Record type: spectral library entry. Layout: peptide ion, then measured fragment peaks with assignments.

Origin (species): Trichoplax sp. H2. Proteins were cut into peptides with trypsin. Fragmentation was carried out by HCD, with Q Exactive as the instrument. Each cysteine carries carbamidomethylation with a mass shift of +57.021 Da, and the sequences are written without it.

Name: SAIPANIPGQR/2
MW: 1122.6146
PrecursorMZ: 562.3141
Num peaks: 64
84.0449 7 imm(Q-NH3)
84.0812 15
86.0968 100 imm(L/I)
96.7584 6
102.0552 6
104.0531 40
114.0551 15
115.0866 6
116.0165 3
120.0806 18
129.1020 20
130.0862 8
131.0813 11 a2
133.0428 77
136.0755 10
139.0499 7
141.0655 16 b2-H2O
141.1015 12
143.1176 7
146.0600 3
147.1122 17
159.0761 21 b2
169.0969 9
171.0761 3
175.1188 20 y1
178.0642 24
183.0768 3
187.0714 16
187.1081 6
187.1438 7
200.1021 3
200.1394 13
201.1232 11
215.1388 8
219.0790 9
232.1400 3
246.1261 8
246.1553 25
247.0739 6
248.1595 10
252.0974 26
274.0847 15
283.1396 15 internal PAN
291.1112 13
304.0397 3
321.0675 14
343.1053 21
343.1451 8
368.2267 6
375.1974 17
380.1860 3
426.7372 18 y8(2+)
456.1898 3
457.2506 18 y4
490.2240 10
505.7010 6
577.2570 68
591.3326 9
684.3790 10 y6
690.3293 36
759.3647 7
805.4269 12
850.3675 22
852.4686 22 y8
Match confidence: secure, 99%

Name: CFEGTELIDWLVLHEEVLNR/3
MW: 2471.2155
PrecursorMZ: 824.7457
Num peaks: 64
175.1187 6 y1
189.1014 11
217.0972 7
229.1167 2 internal ID
231.0954 4 internal TE
235.0885 6
243.1331 4 internal EL
249.1222 2 internal FE-CO
262.0999 2
263.0826 16
270.1076 6 internal EGT-H2O
277.1164 3 internal FE
280.1100 100 a2
288.1173 4 internal EGT
289.1609 2 y2
291.0779 4
300.1680 2 internal WL
302.1118 3 internal DW
308.1049 29 b2
341.2166 3
381.1375 4
399.1453 3
401.2008 3 internal GTEL
402.2451 6 y3
415.1951 5 internal IDW
419.1319 3 b3-H2O
437.1469 20 b3
438.1449 3
448.7311 5 y7(2+)
494.2265 2
501.3108 7 y4
505.2733 5 y8(2+)
512.2322 6
514.2680 4 internal DWLV
528.2777 3 internal LIDW
554.8047 2 y9(2+)
625.3104 2
630.3568 8 y5
704.3835 10 y11(2+)
759.3946 13 y6
761.8995 7 y12(2+)
818.4447 7 y13(2+)
818.7374 5 parent-H2O(3+)
819.4230 4
874.9775 6 y14(2+)
875.4888 7
896.4539 33 y7
939.5087 7 y15(2+)
940.4891 3
990.0306 5 y16(2+)
1009.5383 30 y8
1018.5420 13 y17(2+)
1074.0450 3 y18-H2O(2+)
1074.5525 6 y18-NH3(2+)
1083.0625 6 y18(2+)
1083.5565 9 y18(2+)+i
1108.6044 15 y9
1138.6758 2
1221.6810 9 y10
1407.7706 8 y11
1522.7971 13 y12
1523.7789 6
1524.8014 2
1635.8752 6 y13
Match confidence: secure, 99%

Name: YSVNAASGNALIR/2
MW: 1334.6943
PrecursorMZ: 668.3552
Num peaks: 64
96.7559 39
101.0715 8
102.0551 10
110.0714 26
120.0807 24
129.0654 6
129.1027 36
130.0864 6
136.0755 100 imm(Y)
143.1180 11
147.1123 19
157.1334 20 internal AL-CO
158.0922 9 y1-NH3
159.1126 18
169.0966 6
171.1125 27
173.1287 21
174.0869 8
175.1186 54 y1
178.0855 7
183.1127 7
185.1273 7 internal AL
186.0874 16 internal NA
187.1440 16
196.0599 6
197.1283 6
199.1792 7
200.1394 37
202.0825 22
214.1185 18 internal VN
223.1069 27 a2
228.1339 10
233.0916 27 b2-H2O
243.1335 7
251.1015 49 b2
259.0739 21
271.1756 6 y2-NH3
285.1556 8 internal VNA
287.1354 6 internal AASG
288.2014 9 y2
292.1292 6
297.1548 7
301.1487 8 internal SVN
311.1713 8
332.1597 25 b3-H2O
341.0157 19
342.0180 19
355.0675 6
356.0693 9
359.0283 10
360.0269 26
490.2291 8
643.3904 35 y6
662.2892 6
730.4197 87 y7
764.3241 9
801.4569 86 y8
802.4496 19
872.4849 47 y9
892.3838 9
968.5041 6
986.5316 75 y10
1051.4822 6
1085.5719 7
Match confidence: secure, 99%

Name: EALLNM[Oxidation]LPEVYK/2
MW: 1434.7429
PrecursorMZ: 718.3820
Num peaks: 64
101.0714 73
103.0758 14
120.0811 100
129.1025 98 y1-H2O
130.0865 23 y1-NH3
133.0428 27
136.0759 91 imm(Y)
143.1183 72
147.1127 55 y1
155.0818 21
157.0978 19
157.1336 29
159.0919 43
171.1125 14
173.0918 23 a2
173.1289 23
175.1191 44
176.1068 28
183.0766 12 b2-H2O
183.1130 24
197.1289 27
199.1080 12
199.1809 61
200.1394 31
201.0874 81 b2
201.1235 34
215.1386 12
221.1292 24
227.1030 12
227.1753 29
228.1342 55
231.1130 27
242.1496 14
254.1499 27
260.1978 22
268.1655 13
274.1883 14
296.1605 11 b3-H2O
301.1870 24
310.1763 33 y2
314.1721 42 b3
326.1713 21 internal PEV
329.1832 25
345.2253 13
359.1714 32
458.3057 11
585.3152 31
616.3753 30
635.3417 75 y5
715.4378 34
748.4222 24 y6
895.4529 31 y7
931.5114 25
988.5386 95
992.4468 42
993.4598 63
1009.5078 55 y8
1058.5740 12
1059.5837 70
1060.5709 27
1094.5227 24
1106.5444 13
1122.5787 13 y9
1187.6317 12
Match confidence: secure, 99%

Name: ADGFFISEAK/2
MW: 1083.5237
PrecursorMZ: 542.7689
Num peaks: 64
84.0446 11 imm(E-H2O)
84.0812 17 imm(K-NH3)
86.0968 100 imm(L/I)
87.0557 8
96.7527 4
96.7594 9
102.0553 11 imm(E)
110.0712 13
115.0867 8
120.0808 72 imm(F)
127.0865 8
129.1020 28 y1-H2O
130.0865 8 y1-NH3
136.0753 19
141.0656 22
143.1175 15
145.0975 6
147.1125 18 y1
159.0762 16 a2
159.0914 7
169.0968 16
171.1126 8
173.1284 9
175.1188 13
177.1022 11
185.0923 4
185.1644 9
186.0870 13
187.0708 19 b2
187.1076 7
197.1281 4
201.1232 14 y2-NH3
203.0842 4
215.1388 20
218.1481 11 y2
225.1230 8
226.1183 3
233.1642 4
240.1337 4
242.1482 6
243.1329 26
244.0925 15 b3
261.9720 8
274.1200 8
282.1811 12
283.1406 10
299.1343 9
312.1557 11
330.1651 19 y3-NH3
345.1531 20
352.1629 3 internal GFF
363.1663 4
370.1717 7
393.2118 15
411.2229 13
429.2323 3
434.2229 17 y4
547.3068 16 y5
645.3881 10
694.3752 28 y6
716.4290 12
740.4625 7
787.4730 3
898.4639 4 y8
Match confidence: secure, 99%

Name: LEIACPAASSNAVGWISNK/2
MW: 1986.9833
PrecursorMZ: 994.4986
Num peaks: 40
137.3831 6
147.1117 10 y1
156.2678 6
185.1271 7 internal IA
185.6477 6
190.0536 8
200.1397 13
211.4466 6
215.1379 10 a2
228.1335 26 internal AVG
232.0750 6 internal AC
243.1340 86 b2
244.1649 12
251.6432 6
261.1574 8 y2
266.1956 8
306.1782 6
343.1615 10
345.1580 26 internal IAC
348.1880 54 y3
356.2185 46 b3
403.1656 11
427.2543 26 b4
461.2704 31 y4
474.1963 24
521.0988 10
577.2906 8
587.2839 14 b5
701.3566 25 y14(2+)
704.3712 35 y6
772.8610 7 y15-NH3(2+)
781.3791 11 y15(2+)
803.4410 16 y7
836.8719 10
1075.5610 7 y10
1162.5834 37 y11
1233.6138 25 y12
1401.7046 100 y14
1442.2611 8
1509.6196 9
Match confidence: secure, 99%